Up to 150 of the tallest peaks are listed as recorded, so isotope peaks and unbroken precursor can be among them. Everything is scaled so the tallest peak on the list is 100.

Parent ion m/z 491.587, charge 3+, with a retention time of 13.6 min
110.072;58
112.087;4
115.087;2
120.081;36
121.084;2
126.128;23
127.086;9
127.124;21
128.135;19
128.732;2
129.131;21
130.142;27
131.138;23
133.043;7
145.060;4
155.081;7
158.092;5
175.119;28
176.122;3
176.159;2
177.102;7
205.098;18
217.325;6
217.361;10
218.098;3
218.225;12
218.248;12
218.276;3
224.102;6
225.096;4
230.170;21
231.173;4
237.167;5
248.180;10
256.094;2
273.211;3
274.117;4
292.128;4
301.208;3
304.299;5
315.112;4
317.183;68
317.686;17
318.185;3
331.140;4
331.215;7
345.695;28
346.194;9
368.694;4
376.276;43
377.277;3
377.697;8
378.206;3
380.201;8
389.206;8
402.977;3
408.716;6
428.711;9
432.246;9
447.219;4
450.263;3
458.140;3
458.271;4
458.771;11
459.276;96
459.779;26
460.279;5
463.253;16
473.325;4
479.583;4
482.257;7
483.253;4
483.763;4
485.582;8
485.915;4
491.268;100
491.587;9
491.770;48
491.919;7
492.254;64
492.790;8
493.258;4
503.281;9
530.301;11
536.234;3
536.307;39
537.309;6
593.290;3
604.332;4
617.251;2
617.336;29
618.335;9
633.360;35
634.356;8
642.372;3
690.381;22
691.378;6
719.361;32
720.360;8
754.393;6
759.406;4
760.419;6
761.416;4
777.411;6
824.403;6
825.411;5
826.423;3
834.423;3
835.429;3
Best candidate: (tmt)-MAATDHSNQLR
Posterior probability: 99%
Also possible: none in contention
Modifications: a TMT 6/10/11-plex tag on the N-terminus
Theoretical neutral mass: 1471.7405 Da
Matched intensity: 30%
Cleavages seen: 8 of 10
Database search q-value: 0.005
Protein match: HEAT repeat containing 5B (Heatr5b, A0ABK0LGW6)
Order taken from the database: M1-A2, N8-Q9
Identified fragments: 175.119 y(1), 530.301 y(4), 617.336 y(5), 754.393 y(6), 377.697 y(6)(2+), 432.246 b(2), 503.281 b(3), 604.332 b(4), 719.361 b(5), 428.711 b(6)(2+), 593.290 b(9)(2+), 158.092 y(1)-17, 368.694 y(6)-18(2+), 485.582 precursor-18(3+), 491.587 precursor(3+), 110.072 Imm-H, 112.087 Imm-R-17, 230.170 cleaved tag, 126.128 reporter ion, 127.124 reporter ion, 128.135 reporter ion, 129.131 reporter ion, 130.142 reporter ion, 131.138 reporter ion, 176.122 y(1) 13C, 231.173 cleaved tag 13C, 485.915 precursor-18(3+) 13C, 491.919 precursor(3+) 13C, 618.335 y(5) 13C, 720.360 b(5) 13C

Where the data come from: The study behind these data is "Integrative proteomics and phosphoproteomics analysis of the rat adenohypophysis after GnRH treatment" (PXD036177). Source organism: Rattus norvegicus. Sample details: material: adenohypophysis; multiplexed conditions: negative control and GnRH (gonadorelin) treated. The peptides result from digestion with trypsin. Setup: Q Exactive HF, HCD.